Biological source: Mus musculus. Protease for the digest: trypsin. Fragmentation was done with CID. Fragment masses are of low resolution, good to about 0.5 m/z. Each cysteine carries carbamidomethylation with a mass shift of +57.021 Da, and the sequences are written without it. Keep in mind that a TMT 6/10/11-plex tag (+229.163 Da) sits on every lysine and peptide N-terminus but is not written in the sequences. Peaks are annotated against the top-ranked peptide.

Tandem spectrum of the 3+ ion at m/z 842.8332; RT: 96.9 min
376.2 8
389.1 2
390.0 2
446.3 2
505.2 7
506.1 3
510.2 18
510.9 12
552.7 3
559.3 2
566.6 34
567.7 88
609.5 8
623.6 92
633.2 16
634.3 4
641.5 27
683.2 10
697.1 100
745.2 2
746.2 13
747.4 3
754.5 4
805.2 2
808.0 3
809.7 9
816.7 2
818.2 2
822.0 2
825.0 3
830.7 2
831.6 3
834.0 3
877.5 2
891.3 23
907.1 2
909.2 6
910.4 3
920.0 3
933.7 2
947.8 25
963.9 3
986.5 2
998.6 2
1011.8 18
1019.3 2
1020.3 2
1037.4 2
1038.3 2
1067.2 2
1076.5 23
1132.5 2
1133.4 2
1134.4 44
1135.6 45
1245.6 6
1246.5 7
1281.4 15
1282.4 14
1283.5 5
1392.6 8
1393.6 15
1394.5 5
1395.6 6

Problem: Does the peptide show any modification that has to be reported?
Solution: The answer is no.

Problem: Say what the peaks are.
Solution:
y1+	376.2
y2+	505.2
y2+ 13C	506.1
b7++	510.2
b8++	566.6
y7++	567.7
b9++	623.6
y3+	633.2
y3+ 13C	634.3
y8++	641.5
b10++	697.1
y4+	746.2
y10++	754.5
b6+ or y5-H2O+	891.3
y5+	909.2
b14++	947.8
b15++	1011.8
y6-NH3+	1020.3
y6+	1037.4
b16++	1076.5
b8+	1132.5
y7+	1134.4
b9+	1245.6
y8+	1281.4
y8+ 13C	1282.4
b10+	1392.6

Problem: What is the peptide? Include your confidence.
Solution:
- LHLQGLQIIFPQYLQEK (confidence 99%)

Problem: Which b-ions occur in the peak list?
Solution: b7, b8, b9, b10, b14, b15 and b16.

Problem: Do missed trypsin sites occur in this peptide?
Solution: It has none.

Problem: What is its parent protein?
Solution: BMP/retinoic acid-inducible neural-specific protein 1 (Brinp1, Q920P3), residues 225 to 241.